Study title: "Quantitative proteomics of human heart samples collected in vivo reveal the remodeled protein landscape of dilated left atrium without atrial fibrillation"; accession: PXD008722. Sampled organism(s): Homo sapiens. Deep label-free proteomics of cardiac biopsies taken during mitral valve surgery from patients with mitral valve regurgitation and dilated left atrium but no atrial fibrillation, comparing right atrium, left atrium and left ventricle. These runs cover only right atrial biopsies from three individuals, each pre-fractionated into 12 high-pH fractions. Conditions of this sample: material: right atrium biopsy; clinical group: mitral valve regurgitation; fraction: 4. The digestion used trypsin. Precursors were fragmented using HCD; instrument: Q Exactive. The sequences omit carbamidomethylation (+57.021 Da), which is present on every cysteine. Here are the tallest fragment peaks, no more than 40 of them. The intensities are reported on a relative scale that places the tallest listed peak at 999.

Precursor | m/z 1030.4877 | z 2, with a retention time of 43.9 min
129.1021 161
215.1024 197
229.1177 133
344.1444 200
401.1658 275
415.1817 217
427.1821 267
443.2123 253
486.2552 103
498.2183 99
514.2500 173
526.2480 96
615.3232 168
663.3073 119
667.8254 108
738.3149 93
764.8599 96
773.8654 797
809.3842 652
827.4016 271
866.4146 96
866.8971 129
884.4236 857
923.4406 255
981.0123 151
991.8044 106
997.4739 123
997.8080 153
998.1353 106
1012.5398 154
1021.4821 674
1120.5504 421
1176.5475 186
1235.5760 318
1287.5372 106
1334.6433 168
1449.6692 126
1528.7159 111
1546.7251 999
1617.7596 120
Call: VDIDAPDVDVHGPDW(+31.99)HLK
Match confidence: strong, 85%
Mods: dioxidation on W15
Formula: C91H134N24O31
Mass error: -1.9 ppm
Matched intensity: 86%
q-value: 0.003
Source protein: Neuroblast differentiation-associated protein AHNAK (AHNAK, Q09666)
Protein's organism: Homo sapiens
Observed mass: 2058.961 Da
Peak identities:
615.3232	y4
827.4016	y6
884.4236	y7
1021.4821	y8
1120.5504	y9
1235.5760	y10
1334.6433	y11
667.8254	y11^2
1449.6692	y12
1546.7251	y13
773.8654	y13^2
1617.7596	y14
809.3842	y14^2
866.8971	y15^2
923.4406	y16^2
215.1024	b2
443.2123	b4
514.2500	b5
1176.5475	b11
129.1021	y1-H2O
866.4146	y7-H2O
1528.7159	y13-H2O
764.8599	y13-H2O^2
486.2552	a5
229.1177	DI internal
344.1444	DID internal
415.1817	DIDA internal
427.1821	PDVD internal
526.2480	PDVDV internal
663.3073	PDVDVH internal